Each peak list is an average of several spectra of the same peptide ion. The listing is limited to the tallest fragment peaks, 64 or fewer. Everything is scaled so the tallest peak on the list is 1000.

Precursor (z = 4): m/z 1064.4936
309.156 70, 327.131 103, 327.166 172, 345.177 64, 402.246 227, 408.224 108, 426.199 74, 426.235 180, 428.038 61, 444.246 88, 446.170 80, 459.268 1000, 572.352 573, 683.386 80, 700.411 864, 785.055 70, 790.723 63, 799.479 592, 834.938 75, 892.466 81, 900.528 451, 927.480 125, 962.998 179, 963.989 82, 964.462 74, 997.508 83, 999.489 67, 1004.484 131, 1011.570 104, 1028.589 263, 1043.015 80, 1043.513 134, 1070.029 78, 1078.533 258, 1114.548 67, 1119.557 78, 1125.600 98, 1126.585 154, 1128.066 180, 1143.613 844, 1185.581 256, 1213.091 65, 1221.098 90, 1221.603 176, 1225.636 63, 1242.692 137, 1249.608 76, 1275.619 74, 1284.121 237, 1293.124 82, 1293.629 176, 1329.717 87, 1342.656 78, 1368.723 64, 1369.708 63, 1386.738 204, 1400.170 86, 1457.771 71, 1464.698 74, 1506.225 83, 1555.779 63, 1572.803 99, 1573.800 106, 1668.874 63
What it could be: {"E(-18.01)TT(+79.97)PTT(+79.97)VNGGTVHFKGEVVNAAC(+57.02)AVDAGSVDQTVQLGQVR": "doubtful", "E(-18.01)TT(+79.97)PTTVNGGT(+79.97)VHFKGEVVNAAC(+57.02)AVDAGSVDQTVQLGQVR": "doubtful", "E(-18.01)TT(+79.97)PT(+79.97)TVNGGTVHFKGEVVNAAC(+57.02)AVDAGSVDQTVQLGQVR": "doubtful", "E(-18.01)T(+79.97)T(+79.97)PTTVNGGTVHFKGEVVNAAC(+57.02)AVDAGSVDQTVQLGQVR": "doubtful"}
The peaks do not settle the modification site.
Identified fragments for the leading candidate: y3 (402.246), int C(+57.02)AVD (446.170), y4 (459.268), y5 (572.352), y6-NH3 (683.386), y6 (700.411), y7 (799.479), y8 (900.528), y9 (1028.589), y10-H2O (1125.600), y10-NH3 (1126.585), y10 (1143.613), y11 (1242.692), y12 (1329.717), y13-H2O (1368.723), y13-NH3 (1369.708), y13 (1386.738), y14 (1457.771), y15-NH3 (1555.779), y15 (1572.803), y15 isotope (1573.800)

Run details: In terms of species, the sample is from Escherichia coli. Fragmentation used: HCD.